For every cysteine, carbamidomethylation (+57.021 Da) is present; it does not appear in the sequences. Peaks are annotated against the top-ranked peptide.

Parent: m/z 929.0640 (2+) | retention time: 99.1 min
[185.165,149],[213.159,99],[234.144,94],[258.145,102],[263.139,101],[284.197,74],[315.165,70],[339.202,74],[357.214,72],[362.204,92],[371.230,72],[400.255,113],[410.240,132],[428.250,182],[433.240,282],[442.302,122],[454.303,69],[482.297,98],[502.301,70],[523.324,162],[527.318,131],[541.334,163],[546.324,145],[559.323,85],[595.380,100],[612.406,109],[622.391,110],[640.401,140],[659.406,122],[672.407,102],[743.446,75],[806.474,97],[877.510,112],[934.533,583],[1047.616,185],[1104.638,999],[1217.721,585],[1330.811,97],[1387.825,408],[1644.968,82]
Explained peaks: 234.144 (y2), 362.204 (y3), 433.240 (y4), 546.324 (y5), 659.406 (y6), 806.474 (y7), 877.510 (y8), 934.533 (y9), 1047.616 (y10), 1104.638 (y11), 1217.721 (y12), 1330.811 (y13), 1387.825 (y14), 1644.968 (y17), 213.159 (b2), 357.214 (b4), 527.318 (b6), 640.401 (b7), 339.202 (b4-H2O), 622.391 (b7-H2O), 185.165 (a2), 612.406 (a7), 258.145 (int SGL), 284.197 (int LGL), 315.165 (int SGLG)
First choice: LVSGLGLLGIGAFLLAQSK
Probability correct: 99%
Calculated monoisotopic mass: 1856.1135 Da
Taxon: Drosophila melanogaster
Precursor neutral mass: 1856.113 Da

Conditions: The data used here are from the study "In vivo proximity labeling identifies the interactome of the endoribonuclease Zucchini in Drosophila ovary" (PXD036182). The sample was prepared from Drosophila melanogaster. The enzyme used for digestion was trypsin. MS instrument: Orbitrap Eclipse | fragmentation: HCD.